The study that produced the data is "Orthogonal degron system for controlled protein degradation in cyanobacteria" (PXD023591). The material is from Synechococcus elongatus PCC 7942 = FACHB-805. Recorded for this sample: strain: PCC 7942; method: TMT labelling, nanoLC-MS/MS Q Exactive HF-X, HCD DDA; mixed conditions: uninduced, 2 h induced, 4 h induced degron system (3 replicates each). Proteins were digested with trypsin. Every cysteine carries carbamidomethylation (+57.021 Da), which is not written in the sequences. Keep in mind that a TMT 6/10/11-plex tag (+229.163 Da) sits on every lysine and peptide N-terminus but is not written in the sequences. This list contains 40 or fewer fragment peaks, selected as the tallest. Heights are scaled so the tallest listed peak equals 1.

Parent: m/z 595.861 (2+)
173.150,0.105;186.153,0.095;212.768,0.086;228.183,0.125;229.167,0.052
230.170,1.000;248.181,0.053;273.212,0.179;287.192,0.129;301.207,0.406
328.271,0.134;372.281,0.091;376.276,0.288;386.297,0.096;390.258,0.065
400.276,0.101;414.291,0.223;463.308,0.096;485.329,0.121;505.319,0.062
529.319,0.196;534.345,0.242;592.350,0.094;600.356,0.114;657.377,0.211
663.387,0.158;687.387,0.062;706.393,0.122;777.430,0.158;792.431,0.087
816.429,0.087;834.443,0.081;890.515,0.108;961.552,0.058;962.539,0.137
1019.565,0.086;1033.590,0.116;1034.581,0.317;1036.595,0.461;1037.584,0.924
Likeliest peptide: AIAGDASK
P(correct): 99%
Lower-ranked matches: nothing close
Chemical formula: C46[13C]8H93N11[15N]2O16 | Backbone bonds with an ion: 6 of 7 | Measured neutral mass: 1189.707 Da
Ion assignments: 376.276 y(1) | 463.308 y(2) | 534.345 y(3) | 706.393 y(5) | 777.430 y(6) | 890.515 y(7) | 301.207 b(1) | 414.291 b(2) | 485.329 b(3) | 657.377 b(5) | 273.212 a(1) | 386.297 a(2) | 230.170 tag ion